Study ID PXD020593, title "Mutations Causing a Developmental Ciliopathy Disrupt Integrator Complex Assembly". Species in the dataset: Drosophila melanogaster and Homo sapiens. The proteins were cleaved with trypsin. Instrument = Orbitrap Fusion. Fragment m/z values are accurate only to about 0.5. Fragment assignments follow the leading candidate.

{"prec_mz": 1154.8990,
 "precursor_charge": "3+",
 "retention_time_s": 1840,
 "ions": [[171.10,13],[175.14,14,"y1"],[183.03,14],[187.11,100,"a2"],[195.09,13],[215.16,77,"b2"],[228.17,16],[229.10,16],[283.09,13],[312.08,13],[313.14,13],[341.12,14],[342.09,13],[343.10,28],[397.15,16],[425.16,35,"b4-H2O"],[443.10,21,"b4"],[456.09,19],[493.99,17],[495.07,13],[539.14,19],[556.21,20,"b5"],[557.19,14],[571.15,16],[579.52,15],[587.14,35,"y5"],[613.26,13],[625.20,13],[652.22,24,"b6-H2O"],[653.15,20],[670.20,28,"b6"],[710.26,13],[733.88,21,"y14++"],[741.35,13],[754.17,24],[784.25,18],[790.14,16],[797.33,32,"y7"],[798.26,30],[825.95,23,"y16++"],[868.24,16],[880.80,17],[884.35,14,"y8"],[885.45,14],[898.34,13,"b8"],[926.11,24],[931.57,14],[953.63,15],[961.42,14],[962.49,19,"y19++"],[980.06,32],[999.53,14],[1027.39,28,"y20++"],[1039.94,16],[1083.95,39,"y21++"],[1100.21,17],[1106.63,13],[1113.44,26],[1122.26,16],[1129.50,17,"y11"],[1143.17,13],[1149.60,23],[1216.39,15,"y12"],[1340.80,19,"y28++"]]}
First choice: TLLDLNLDGGGGGLNEDGTPSHISSSASPLPSPMR
Match probability: 0.99
Next best: none
Backbone bonds with an ion: 17 of 34
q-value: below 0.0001
Protein's organism: Drosophila melanogaster
Residues the ladder does not order: T1-L2, L3-D4, G9-L14, D17-T19, P20-S21, H22-I23, S25-A27, P29-L30, P31-M34